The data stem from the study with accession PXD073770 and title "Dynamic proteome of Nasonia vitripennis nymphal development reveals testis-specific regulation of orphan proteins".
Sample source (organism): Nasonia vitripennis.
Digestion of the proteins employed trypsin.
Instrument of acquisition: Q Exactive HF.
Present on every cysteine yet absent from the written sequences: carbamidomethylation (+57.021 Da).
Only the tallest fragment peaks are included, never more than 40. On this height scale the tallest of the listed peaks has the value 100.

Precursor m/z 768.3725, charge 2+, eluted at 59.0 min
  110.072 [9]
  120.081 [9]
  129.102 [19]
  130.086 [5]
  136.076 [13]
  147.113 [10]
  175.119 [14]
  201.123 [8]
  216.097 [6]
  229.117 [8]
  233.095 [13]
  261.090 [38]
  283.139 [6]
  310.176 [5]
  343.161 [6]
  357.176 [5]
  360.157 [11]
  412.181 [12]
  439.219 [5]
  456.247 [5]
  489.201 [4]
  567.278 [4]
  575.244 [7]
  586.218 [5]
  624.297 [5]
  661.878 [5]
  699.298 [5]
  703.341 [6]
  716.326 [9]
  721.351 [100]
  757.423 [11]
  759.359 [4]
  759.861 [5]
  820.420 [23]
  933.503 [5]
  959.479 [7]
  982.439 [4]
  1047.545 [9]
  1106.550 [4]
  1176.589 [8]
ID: MEVENLVPGQEYK, confident
Calculated monoisotopic mass: 1534.7337 Da
Error: -2.1 ppm
Share of listed intensity explained: 83%
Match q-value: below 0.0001
Peak assignments: 129.102 is y1-H2O | 130.086 is y1-NH3 | 136.076 is Y immonium | 147.113 is y1 | 201.123 is internal EV-CO | 229.117 is internal EV | 233.095 is a2 | 261.090 is b2 | 283.139 is internal PGQ | 310.176 is y2 | 343.161 is internal VEN | 357.176 is internal ENL | 360.157 is b3 | 412.181 is internal PGQE | 439.219 is y3 | 456.247 is internal VENL | 489.201 is b4 | 567.278 is y4 | 575.244 is internal PGQEY | 586.218 is b5-NH3 | 624.297 is y5 | 699.298 is b6-NH3 | 703.341 is y6-H2O | 716.326 is b6 | 721.351 is y6 | 759.861 is prec-NH3++ | 820.420 is y7 | 933.503 is y8 | 1047.545 is y9 | 1176.589 is y10